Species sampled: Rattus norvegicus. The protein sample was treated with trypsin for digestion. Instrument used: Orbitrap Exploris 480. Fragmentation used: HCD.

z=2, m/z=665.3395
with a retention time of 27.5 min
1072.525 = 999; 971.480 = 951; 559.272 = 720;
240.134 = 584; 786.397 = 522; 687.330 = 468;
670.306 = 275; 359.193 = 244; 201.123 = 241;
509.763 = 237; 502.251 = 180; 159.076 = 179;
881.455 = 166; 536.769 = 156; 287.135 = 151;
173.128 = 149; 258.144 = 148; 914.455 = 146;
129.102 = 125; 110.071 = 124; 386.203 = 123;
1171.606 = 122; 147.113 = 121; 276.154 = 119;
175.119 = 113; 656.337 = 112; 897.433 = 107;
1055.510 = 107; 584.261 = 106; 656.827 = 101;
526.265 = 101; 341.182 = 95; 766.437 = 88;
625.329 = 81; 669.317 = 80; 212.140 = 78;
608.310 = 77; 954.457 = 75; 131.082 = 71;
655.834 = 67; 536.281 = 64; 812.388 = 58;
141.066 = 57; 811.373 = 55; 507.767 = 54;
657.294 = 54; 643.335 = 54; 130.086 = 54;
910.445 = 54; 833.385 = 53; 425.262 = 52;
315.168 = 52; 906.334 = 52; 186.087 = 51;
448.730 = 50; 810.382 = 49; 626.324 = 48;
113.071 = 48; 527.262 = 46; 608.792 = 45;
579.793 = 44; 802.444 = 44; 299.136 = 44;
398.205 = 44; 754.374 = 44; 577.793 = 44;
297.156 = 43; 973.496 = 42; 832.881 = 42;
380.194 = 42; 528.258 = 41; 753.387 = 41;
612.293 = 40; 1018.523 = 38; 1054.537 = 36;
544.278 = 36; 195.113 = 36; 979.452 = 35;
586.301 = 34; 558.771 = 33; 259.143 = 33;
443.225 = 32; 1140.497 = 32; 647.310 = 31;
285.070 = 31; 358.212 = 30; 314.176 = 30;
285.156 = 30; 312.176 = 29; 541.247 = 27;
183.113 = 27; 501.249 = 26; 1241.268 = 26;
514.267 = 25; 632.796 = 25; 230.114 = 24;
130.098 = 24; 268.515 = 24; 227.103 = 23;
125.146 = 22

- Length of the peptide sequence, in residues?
  It contains 13 residues.

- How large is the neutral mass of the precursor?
  1328.664 Da [(m/z − 1.00728) × 2].

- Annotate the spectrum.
  147.113 is y1 | 276.154 is y2 | 502.251 is y4 | 559.272 is y5 | 687.330 is y6 | 786.397 is y7 | 914.455 is y8 | 971.480 is y9 | 1072.525 is y10 | 536.769 is y10 2+ | 1171.606 is y11 | 586.301 is y11 2+ | 159.076 is b2 | 258.144 is b3 | 359.193 is b4 | 544.278 is b6 | 643.335 is b7 | 129.102 is y1-H2O | 130.086 is y1-NH3 | 669.317 is y6-H2O | 670.306 is y6-NH3 | 897.433 is y8-NH3 | 448.730 is y8-H2O 2+ | 954.457 is y9-NH3 | 1055.510 is y10-NH3 | 528.258 is y10-NH3 2+ | 577.793 is y11-NH3 2+ | 141.066 is b2-H2O | 240.134 is b3-H2O | 341.182 is b4-H2O | 398.205 is b5-H2O | 526.265 is b6-H2O | 625.329 is b7-H2O | 753.387 is b8-H2O | 754.374 is b8-NH3 | 131.082 is a2 | 656.337 is precursor-H2O 2+ | 656.827 is precursor-NH3 2+ | 173.128 is internal TV-CO | 183.113 is internal TV-H2O | 186.087 is internal GQ | 201.123 is internal TV | 227.103 is internal PE | 285.156 is internal GQV | 287.135 is internal TGQ | 386.203 is internal VTGQ

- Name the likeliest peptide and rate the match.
  GTVTGQVQGPEEK [very high]

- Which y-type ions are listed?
  y1, y2, y4, y5, y6, y7, y8, y9, y10 and y11.